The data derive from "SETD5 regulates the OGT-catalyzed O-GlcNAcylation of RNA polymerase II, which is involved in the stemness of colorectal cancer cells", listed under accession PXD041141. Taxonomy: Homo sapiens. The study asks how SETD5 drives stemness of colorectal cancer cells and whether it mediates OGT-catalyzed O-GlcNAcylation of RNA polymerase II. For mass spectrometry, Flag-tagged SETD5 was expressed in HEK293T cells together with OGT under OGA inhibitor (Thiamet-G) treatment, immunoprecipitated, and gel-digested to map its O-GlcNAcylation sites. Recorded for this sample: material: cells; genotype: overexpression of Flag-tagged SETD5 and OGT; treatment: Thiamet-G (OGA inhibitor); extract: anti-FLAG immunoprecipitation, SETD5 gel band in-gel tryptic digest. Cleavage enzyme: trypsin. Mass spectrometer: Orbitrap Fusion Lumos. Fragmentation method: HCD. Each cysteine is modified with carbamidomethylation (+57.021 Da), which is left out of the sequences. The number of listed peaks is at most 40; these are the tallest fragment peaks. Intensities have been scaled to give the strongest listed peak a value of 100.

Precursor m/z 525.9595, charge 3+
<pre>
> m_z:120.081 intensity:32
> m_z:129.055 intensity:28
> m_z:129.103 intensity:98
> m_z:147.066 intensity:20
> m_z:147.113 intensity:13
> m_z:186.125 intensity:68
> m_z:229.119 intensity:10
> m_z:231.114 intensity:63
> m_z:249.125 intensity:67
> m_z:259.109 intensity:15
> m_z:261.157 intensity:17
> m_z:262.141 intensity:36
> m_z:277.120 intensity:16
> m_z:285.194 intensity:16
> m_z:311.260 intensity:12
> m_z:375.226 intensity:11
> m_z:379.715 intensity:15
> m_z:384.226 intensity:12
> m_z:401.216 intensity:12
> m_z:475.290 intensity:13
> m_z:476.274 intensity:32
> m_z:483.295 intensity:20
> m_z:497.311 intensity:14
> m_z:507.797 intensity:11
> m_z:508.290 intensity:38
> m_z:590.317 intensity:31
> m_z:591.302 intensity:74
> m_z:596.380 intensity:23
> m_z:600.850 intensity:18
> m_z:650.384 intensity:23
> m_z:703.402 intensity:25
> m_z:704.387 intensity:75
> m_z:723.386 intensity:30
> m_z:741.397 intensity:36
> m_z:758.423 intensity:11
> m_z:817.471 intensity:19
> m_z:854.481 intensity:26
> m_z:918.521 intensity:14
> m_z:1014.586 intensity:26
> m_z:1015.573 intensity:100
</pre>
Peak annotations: 147.113: y1 +K, 262.141: y2 +N[Deamidated], 375.226: y3 +I, 476.274: y4 +T, 591.302: y5 +D, 704.387: y6 +L, 817.471: y7 +I, 918.521: y8 +T, 1015.573: y9 +P, 508.290: y9++, 600.850: y11++ +GK, 650.384: y12++ +V, 277.120: b2 +EF, 129.103: y1-H2O, 259.109: b2-H2O, 741.397: b7-H2O, 854.481: b8-H2O, 249.125: a2, 186.125: GK internal, 229.119: LD internal, 285.194: VGK internal, 384.226: GKPT internal, 120.081: immonium F
Candidate sequences:
  EFVGKPTILDTIN[Deamidated]K, probability 98%
Modifications: deamidation on N13; Share of listed intensity explained: 70%; Bond coverage: 11 of 13; Protein: Histone-lysine N-methyltransferase SETD5 (SETD5, Q9C0A6); Position in protein: 242-255; Precursor neutral mass: 1574.857 Da; Order not fixed by the main ion series: E1-F2, G4-K5